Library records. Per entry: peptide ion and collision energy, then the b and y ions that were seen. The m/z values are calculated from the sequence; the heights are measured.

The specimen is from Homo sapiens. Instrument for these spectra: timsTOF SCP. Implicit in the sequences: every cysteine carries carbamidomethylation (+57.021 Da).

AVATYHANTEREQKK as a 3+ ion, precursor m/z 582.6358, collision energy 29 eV
BEGIN PEAKS
343.198; 28 "b4"
344.709; 45 "y5++"
403.266; 53 "y3"
506.261; 38 "b5"
516.775; 47 "y8++"
552.294; 68 "y9++"
620.823; 60 "y10++"
688.410; 47 "y5"
702.355; 56 "y11++"
752.879; 75 "y12++"
788.397; 100 "y13++"
800.397; 39 "b14++"
837.932; 44 "y14++"
END PEAKS

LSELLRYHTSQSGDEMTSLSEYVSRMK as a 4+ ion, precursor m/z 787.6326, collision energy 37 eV
BEGIN PEAKS
392.213; 64 "y6++"
456.734; 100 "y7++"
500.250; 72 "y8++"
506.782; 72 "b8++"
521.286; 31 "y4"
556.334; 59 "b5"
556.792; 95 "y9++"
557.306; 34 "b9++"
600.822; 82 "b10++"
620.355; 82 "y5"
664.852; 80 "b11++"
708.367; 38 "b12++"
712.435; 41 "b6"
716.352; 66 "y12++"
783.418; 19 "y6"
858.913; 54 "b15++"
866.898; 75 "y15++"
875.499; 32 "b7"
910.414; 50 "y16++"
912.461; 57 "y7"
924.433; 78 "b16++"
974.443; 31 "y17++"
974.957; 68 "b17++"
999.493; 20 "y8"
1017.959; 64 "y18++"
1018.473; 23 "b18++"
1118.531; 83 "b20++"
1199.609; 18 "y10"
1431.697; 28 "y12"
END PEAKS

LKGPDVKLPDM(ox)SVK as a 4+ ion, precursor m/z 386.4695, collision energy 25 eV
BEGIN PEAKS
333.213; 34 "y3"
403.210; 75 "y7++"
467.257; 61 "y8++"
480.249; 77 "y4"
511.287; 92 "b5"
595.276; 73 "y5"
610.356; 100 "b6"
692.328; 64 "y6"
738.451; 51 "b7"
805.412; 48 "y7"
851.535; 80 "b8"
END PEAKS

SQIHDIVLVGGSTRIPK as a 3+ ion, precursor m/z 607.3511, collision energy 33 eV
BEGIN PEAKS
216.098; 2 "b2"
244.166; 5 "y2"
291.138; 2 "b5++"
307.703; 3 "y5++"
329.182; 6 "b3"
347.680; 6 "b6++"
351.219; 4 "y6++"
357.250; 2 "y3"
379.730; 6 "y7++"
397.214; 3 "b7++"
408.240; 12 "y8++"
453.756; 3 "b8++"
457.775; 18 "y9++"
466.241; 12 "b4"
503.290; 2 "b9++"
513.351; 2 "y4"
514.317; 6 "y10++"
531.801; 2 "b10++"
560.311; 2 "b11++"
563.851; 4 "y11++"
581.268; 23 "b5"
614.398; 7 "y5"
620.393; 2 "y12++"
654.351; 1 "b13++"
677.906; 3 "y13++"
694.352; 34 "b6"
701.430; 7 "y6"
732.402; 10 "b14++"
746.436; 16 "y14++"
758.452; 18 "y7"
788.944; 3 "b15++"
793.420; 66 "b7"
802.978; 5 "y15++"
815.473; 100 "y8"
867.007; 1 "y16++"
906.504; 24 "b8"
914.542; 20 "y9"
1005.573; 1 "b9"
1027.626; 4 "y10"
1062.594; 1 "b10"
1119.616; 1 "b11"
1126.694; 2 "y11"
1239.778; 1 "y12"
1354.805; 2 "y13"
END PEAKS

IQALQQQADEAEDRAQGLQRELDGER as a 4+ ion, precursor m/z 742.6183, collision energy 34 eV
BEGIN PEAKS
242.150; 59 "b2"
313.187; 70 "b3"
361.183; 82 "y3"
426.271; 52 "b4"
554.330; 45 "b5"
682.388; 36 "b6"
764.403; 5 "y13++"
810.447; 56 "b7"
886.438; 100 "y15++"
926.943; 47 "b17++"
END PEAKS

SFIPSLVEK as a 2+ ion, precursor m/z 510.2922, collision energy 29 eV
BEGIN PEAKS
235.108; 13 "b2"
276.155; 15 "y2"
348.192; 20 "b3"
375.224; 2 "y3"
488.308; 15 "y4"
575.340; 16 "y5"
672.393; 100 "y6"
785.477; 14 "y7"
END PEAKS